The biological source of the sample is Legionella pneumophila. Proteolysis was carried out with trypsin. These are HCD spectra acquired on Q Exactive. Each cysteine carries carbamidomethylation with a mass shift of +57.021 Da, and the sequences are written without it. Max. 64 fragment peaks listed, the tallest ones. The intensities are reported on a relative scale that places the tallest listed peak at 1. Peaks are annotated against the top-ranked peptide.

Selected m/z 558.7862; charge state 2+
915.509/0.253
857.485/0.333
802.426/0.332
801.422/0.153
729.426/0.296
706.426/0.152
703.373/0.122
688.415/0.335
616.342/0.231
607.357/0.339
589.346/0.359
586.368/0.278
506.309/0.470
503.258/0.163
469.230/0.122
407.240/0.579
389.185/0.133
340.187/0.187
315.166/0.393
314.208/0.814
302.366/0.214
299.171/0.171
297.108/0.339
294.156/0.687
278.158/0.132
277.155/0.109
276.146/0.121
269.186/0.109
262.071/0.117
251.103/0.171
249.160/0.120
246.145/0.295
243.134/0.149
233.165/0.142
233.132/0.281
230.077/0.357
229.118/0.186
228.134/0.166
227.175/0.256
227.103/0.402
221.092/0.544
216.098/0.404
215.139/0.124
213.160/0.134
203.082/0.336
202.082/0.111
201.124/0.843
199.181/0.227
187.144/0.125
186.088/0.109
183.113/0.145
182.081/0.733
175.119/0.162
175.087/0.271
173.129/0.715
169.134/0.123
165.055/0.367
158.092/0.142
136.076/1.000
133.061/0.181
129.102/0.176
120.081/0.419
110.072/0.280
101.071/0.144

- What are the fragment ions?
  182.081 [y1 +Y], 297.108 [y2 +D], 294.156 [b3 +GVH], 407.240 [b4 +I], 506.309 [b5 +V], 607.357 [b6 +T], 706.426 [b7 +V], 276.146 [b3-H2O], 589.346 [b6-H2O], 688.415 [b7-H2O], 129.102 [a2], 314.208 [IVT internal], 315.166 [TVN internal], 110.072 [imm(H)], 136.076 [imm(Y)]

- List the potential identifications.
  GVHIVTVNDY [99%]

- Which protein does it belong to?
  Protein translocase subunit SecA (secA, Q5ZVH7), residues 125 to 134.

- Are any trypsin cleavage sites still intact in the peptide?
  No.

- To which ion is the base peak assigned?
  The identity of the m/z 136.076 peak is imm(Y): the immonium ion of tyrosine.

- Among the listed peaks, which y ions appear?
  y1 and y2.